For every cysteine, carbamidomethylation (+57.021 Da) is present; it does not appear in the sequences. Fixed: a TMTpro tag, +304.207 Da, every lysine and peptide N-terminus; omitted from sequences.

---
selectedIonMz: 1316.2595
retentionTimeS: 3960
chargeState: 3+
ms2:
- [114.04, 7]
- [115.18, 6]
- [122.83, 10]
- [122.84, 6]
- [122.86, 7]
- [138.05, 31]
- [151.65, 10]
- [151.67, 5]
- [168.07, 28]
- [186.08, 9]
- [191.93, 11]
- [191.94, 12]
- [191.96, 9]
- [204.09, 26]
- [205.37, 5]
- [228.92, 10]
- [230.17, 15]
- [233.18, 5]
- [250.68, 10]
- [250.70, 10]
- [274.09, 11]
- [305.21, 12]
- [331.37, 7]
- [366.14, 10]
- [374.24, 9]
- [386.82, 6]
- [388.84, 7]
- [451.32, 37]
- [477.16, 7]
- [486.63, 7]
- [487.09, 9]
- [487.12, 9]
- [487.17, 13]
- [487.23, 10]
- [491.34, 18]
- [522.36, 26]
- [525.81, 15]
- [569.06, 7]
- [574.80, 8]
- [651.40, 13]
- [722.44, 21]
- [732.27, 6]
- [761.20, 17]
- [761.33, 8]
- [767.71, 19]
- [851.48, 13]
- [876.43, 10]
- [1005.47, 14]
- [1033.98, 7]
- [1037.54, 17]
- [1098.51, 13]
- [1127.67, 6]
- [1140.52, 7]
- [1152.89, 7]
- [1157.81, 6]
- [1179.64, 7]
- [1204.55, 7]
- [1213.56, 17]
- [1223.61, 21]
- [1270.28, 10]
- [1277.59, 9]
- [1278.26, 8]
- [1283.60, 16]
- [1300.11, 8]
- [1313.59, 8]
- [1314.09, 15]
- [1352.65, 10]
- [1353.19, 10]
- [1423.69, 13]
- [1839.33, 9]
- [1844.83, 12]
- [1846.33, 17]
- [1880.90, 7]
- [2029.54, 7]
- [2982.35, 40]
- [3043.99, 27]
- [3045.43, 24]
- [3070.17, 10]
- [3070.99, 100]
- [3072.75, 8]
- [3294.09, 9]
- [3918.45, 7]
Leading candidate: S(+79.97)EKDEGEQEEEEGETEAEGEGEEAEAK (prob. 99%)
Modified residues: phosphorylation on S1
Formula: C139[13C]21H252N33[15N]6O73P
Monoisotopic mass: 3945.7470 Da
Precursor error: +2.5 ppm
Intensity explained: 30%
Backbone bonds with an ion: 10 of 26
Protein: Neurofilament medium polypeptide (Nefm, P08553)
Species: Mus musculus
Measured neutral mass: 3945.757 Da
Specificity: one end was not made by the enzyme
Labelled peaks: 305.21 -> whole tag, 451.32 -> y1, 522.36 -> y2, 525.81 -> b4-H3PO4^2+, 574.80 -> b4^2+, 651.40 -> y3, 722.44 -> y4, 851.48 -> y5, 876.43 -> b10-H3PO4^2+, 1005.47 -> b12-H3PO4^2+, 1033.98 -> b13-H3PO4^2+, 1037.54 -> y7, 1098.51 -> b14-H3PO4^2+, 1179.64 -> b5-H3PO4, 1213.56 -> b16-H3PO4^2+, 1223.61 -> y9, 1283.60 -> precursor-H3PO4^3+, 1313.59 -> b18-H3PO4^2+, 1314.09 -> b18-H3PO4^2+ isotope, 1352.65 -> y10, 1423.69 -> y11, 1880.90 -> b11-H3PO4

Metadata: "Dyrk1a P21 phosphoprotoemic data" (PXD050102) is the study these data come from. Sample from Mus musculus. Sample conditions: material: whole brain; time: postnatal day 21; extract: phosphopeptide immunoaffinity enrichment. Digestion: trypsin. Spectra from Orbitrap Fusion, fragmentation method HCD.